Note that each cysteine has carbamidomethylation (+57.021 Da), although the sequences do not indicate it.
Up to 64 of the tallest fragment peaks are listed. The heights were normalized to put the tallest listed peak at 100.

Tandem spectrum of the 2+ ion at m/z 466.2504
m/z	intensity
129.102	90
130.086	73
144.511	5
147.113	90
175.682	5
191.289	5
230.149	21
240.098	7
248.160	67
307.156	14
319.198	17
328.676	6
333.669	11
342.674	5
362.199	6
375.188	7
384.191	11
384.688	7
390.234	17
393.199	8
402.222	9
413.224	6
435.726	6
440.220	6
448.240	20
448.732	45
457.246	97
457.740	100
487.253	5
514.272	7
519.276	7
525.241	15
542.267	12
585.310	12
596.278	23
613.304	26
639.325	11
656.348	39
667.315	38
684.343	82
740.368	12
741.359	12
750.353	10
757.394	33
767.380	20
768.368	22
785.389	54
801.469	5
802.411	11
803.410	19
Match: QQREAATK, probability 0.99
Calculated monoisotopic mass: 930.4883 Da
Error: -2.2 ppm
Intensity explained: 84%
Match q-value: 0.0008
Order taken from the database: Q2-R3
Fragment matches: 457.740 -> prec-NH3++; 457.246 -> prec-H2O++; 147.113 -> y1+; 129.102 -> y1-H2O+; 684.343 -> b6+; 130.086 -> y1-NH3+; 248.160 -> y2+; 785.389 -> b7+; 656.348 -> a6+; 667.315 -> b6-NH3+; 757.394 -> a7+; 613.304 -> b5+; 596.278 -> b5-NH3+; 768.368 -> b7-NH3+; 230.149 -> y2-H2O+; 767.380 -> b7-H2O+; 319.198 -> y3+; 390.234 -> y4+; 525.241 -> b4-NH3+; 307.156 -> b5++; 585.310 -> a5+; 542.267 -> b4+; 384.191 -> b7-H2O++; 333.669 -> b6-H2O++; 402.222 -> y7++; 393.199 -> b7++; 384.688 -> b7-NH3++; 519.276 -> y5+; 240.098 -> b2-NH3+; 514.272 -> a4+; 413.224 -> b3+; 342.674 -> b6++

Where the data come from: The digesting enzyme was trypsin. Peptides were fragmented with HCD and the spectra were recorded on Orbitrap Exploris 480.